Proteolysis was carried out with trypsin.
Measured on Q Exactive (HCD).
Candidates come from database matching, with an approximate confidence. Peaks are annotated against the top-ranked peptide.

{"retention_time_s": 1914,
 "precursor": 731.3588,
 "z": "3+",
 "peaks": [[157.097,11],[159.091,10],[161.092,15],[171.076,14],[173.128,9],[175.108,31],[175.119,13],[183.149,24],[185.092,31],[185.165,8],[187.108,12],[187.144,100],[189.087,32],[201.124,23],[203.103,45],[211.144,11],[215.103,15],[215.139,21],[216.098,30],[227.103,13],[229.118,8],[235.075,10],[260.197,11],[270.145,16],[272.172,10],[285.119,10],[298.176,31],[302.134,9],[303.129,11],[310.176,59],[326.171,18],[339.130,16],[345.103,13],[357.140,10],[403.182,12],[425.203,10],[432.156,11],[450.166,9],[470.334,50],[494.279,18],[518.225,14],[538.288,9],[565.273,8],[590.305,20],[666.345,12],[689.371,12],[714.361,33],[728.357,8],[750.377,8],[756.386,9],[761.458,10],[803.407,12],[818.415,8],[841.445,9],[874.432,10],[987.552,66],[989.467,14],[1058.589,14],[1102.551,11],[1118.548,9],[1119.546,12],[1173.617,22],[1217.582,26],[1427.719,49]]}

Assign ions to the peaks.
310.176 = y2 +YK, 425.203 = y3 +D, 538.288 = y4 +I, 666.345 = y5 +Q, 803.407 = y6 +H, 989.467 = y8 +DA, 1102.551 = y9 +L, 1217.582 = y10 +D, 1427.719 = y12 +PI, 714.361 = y12^2, 203.103 = b2 +TT, 185.092 = b2-H2O, 298.176 = b3-H2O, 175.108 = a2, 285.119 = SQS-H2O internal, 303.129 = SQS internal, 326.171 = PID internal, 450.166 = SQSM[Oxidation] internal

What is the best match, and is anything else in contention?
TTISQSM[Oxidation]PIDLDAHQIDYK, probability 99%

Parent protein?
Type IV pilus assembly protein PilM (Cthe_2686, A3DIV6, Acetivibrio thermocellus), residues 108 to 126.